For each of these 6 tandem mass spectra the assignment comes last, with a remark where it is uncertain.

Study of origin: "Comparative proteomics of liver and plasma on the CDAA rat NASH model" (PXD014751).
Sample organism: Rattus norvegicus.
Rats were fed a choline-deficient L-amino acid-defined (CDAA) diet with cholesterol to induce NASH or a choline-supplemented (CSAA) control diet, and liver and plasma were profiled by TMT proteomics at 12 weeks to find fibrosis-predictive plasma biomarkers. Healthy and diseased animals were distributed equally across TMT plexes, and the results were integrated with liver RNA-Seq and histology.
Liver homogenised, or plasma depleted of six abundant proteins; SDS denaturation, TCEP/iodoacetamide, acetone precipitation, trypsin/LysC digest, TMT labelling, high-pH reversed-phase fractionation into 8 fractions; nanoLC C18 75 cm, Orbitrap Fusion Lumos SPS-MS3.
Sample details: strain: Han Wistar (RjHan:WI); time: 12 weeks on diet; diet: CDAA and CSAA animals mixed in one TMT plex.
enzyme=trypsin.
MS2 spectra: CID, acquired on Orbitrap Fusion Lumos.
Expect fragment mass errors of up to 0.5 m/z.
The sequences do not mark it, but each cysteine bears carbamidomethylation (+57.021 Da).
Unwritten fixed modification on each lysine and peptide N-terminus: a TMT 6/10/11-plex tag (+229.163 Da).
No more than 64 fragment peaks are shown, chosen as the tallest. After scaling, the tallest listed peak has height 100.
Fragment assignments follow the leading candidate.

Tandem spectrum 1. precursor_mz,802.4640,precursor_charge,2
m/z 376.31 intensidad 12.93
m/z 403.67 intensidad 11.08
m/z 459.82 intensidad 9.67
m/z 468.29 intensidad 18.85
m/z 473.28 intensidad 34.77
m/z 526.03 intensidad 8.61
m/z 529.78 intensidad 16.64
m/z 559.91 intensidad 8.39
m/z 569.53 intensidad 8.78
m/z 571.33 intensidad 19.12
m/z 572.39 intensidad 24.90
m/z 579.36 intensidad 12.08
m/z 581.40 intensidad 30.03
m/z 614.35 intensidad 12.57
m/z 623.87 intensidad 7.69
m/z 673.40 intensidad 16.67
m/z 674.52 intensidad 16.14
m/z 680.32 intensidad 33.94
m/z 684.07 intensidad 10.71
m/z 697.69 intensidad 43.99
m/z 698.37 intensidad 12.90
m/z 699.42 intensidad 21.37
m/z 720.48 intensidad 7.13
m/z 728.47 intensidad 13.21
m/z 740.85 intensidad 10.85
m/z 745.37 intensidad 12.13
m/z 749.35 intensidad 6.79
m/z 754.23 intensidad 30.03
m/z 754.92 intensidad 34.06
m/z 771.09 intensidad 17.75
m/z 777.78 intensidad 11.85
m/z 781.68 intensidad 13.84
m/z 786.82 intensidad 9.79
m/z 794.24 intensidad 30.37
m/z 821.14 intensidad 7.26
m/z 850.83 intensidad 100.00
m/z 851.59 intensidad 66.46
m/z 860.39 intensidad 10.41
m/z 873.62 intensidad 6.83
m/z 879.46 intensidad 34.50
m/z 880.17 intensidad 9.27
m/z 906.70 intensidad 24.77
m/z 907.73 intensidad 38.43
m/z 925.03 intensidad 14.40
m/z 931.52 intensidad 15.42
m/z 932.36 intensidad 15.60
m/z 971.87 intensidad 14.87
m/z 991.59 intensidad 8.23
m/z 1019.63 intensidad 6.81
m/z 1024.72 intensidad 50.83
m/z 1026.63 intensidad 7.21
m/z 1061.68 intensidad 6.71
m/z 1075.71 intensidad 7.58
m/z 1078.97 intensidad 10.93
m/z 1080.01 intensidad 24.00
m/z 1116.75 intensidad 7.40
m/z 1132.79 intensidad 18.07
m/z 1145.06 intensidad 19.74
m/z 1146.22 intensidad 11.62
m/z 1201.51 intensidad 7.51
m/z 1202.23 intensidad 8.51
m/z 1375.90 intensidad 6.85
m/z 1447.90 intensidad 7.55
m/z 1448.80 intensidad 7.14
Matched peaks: {"376.31": "y1", "614.35": "b4", "673.40": "y4", "728.47": "b5-NH3", "745.37": "b5", "931.52": "b7", "1061.68": "y8"}
Top candidate: NAQAMADALLK 0.50

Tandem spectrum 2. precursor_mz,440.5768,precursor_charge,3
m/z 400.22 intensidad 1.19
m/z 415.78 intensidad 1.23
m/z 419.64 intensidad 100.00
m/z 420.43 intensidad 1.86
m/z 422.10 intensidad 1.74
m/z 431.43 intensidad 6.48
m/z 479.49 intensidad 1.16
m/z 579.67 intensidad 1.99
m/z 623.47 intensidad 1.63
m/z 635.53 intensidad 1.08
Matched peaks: nothing assigned
Top candidate: no reliable match

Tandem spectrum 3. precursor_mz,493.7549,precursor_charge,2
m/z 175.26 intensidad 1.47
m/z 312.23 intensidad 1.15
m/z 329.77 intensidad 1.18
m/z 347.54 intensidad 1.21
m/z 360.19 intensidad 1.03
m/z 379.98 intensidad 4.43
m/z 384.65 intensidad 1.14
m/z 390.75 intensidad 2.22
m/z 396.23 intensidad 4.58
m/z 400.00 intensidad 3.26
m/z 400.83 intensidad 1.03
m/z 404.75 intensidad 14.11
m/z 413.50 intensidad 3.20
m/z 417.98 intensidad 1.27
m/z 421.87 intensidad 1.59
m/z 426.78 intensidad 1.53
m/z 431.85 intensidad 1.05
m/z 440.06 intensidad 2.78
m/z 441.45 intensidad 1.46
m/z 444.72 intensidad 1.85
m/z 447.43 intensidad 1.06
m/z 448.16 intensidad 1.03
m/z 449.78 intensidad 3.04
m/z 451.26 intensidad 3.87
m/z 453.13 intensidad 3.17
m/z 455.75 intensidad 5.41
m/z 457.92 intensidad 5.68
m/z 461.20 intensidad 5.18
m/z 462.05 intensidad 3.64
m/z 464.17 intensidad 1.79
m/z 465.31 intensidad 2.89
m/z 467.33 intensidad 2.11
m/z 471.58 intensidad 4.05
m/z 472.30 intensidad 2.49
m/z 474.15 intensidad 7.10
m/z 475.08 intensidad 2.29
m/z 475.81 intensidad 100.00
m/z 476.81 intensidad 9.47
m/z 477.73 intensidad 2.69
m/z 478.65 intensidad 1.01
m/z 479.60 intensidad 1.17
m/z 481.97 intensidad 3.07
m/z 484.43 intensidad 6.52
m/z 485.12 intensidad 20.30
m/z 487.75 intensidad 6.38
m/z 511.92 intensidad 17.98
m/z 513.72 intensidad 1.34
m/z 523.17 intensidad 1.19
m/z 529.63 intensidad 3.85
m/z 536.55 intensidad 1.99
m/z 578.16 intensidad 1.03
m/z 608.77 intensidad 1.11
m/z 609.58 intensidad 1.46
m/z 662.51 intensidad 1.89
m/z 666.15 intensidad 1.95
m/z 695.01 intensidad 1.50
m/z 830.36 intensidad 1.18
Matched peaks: nothing assigned
Top candidate: unidentified

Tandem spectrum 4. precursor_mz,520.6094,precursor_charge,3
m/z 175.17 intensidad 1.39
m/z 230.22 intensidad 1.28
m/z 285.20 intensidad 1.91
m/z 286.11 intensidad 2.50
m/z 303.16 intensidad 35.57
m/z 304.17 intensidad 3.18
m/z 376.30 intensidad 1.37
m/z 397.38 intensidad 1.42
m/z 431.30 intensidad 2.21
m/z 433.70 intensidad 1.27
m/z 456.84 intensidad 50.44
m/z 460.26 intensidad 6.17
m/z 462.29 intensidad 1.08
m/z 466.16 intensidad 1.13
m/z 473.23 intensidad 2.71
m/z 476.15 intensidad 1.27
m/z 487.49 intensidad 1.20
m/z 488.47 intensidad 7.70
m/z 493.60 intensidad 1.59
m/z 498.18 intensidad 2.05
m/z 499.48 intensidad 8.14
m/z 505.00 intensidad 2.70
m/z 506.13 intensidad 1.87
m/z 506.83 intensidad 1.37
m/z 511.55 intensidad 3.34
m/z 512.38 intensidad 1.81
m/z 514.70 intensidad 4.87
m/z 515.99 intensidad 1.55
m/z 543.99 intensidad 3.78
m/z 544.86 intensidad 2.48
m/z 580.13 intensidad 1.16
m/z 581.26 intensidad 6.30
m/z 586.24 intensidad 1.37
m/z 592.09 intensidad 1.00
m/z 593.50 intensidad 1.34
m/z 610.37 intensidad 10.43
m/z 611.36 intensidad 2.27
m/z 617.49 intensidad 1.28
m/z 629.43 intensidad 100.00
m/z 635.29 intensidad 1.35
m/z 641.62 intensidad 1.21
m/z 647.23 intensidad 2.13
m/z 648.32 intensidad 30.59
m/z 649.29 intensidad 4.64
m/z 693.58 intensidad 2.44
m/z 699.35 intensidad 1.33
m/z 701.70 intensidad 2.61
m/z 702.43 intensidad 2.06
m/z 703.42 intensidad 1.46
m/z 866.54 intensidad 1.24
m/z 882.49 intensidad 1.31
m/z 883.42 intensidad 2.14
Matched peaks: {"303.16": "y2", "431.30": "b6++", "456.84": "y8++", "629.43": "b10++", "648.32": "b4", "649.29": "b4 13C", "693.58": "b11++"}
Top candidate: MTADGRLPADQR 0.90
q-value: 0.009

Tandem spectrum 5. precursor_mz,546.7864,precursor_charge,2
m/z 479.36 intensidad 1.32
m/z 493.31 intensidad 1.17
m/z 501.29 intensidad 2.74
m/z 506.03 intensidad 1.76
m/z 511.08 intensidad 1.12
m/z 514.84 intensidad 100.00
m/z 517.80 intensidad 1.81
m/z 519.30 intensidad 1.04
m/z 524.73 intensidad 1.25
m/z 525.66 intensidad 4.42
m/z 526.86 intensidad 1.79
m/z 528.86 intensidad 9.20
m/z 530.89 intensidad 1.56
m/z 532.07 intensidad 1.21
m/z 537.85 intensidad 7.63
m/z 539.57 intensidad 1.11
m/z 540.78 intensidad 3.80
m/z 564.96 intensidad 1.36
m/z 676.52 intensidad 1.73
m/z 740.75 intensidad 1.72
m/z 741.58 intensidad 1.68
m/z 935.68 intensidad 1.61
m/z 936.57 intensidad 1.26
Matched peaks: nothing assigned
Top candidate: no confident match

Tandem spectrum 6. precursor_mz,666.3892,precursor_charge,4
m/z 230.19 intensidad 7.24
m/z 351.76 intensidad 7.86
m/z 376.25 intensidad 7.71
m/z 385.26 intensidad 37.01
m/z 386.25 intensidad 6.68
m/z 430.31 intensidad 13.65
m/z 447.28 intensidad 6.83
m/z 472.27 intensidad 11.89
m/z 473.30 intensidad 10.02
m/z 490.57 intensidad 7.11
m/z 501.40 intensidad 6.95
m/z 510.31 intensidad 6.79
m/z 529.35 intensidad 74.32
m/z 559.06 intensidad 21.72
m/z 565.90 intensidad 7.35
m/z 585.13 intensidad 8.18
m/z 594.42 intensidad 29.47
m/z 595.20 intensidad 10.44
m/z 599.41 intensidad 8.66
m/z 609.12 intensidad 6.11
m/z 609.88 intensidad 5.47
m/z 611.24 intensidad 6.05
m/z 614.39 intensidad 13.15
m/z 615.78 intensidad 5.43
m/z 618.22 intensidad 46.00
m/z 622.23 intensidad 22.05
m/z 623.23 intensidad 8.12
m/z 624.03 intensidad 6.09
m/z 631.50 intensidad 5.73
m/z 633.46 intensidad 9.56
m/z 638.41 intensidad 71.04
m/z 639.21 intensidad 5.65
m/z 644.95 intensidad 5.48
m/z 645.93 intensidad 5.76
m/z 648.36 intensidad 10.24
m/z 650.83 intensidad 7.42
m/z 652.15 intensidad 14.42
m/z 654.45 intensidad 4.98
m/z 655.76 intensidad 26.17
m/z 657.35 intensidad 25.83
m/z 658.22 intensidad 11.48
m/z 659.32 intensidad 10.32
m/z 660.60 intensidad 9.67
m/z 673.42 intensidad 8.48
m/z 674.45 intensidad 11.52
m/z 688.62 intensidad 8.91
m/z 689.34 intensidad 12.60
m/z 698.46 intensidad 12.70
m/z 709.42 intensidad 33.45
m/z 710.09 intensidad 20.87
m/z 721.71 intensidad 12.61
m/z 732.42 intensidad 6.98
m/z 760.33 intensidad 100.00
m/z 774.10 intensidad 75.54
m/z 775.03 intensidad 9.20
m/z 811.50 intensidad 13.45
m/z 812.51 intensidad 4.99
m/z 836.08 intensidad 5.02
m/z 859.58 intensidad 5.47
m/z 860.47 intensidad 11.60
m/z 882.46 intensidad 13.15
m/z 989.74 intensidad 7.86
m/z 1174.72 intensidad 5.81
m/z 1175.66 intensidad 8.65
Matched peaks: {"385.26": "y3", "386.25": "y3 13C", "510.31": "y9++", "559.06": "y10++", "594.42": "b12+++", "599.41": "y5", "614.39": "y11-H2O++", "618.22": "b13+++", "652.15": "b8++", "660.60": "a2", "688.62": "b2", "698.46": "y6", "709.42": "b9++", "760.33": "b17+++", "774.10": "b10++", "811.50": "y7", "812.51": "y7 13C", "882.46": "y8"}
Top candidate: KTLISGMIDEPHAIVVDPLR 0.95
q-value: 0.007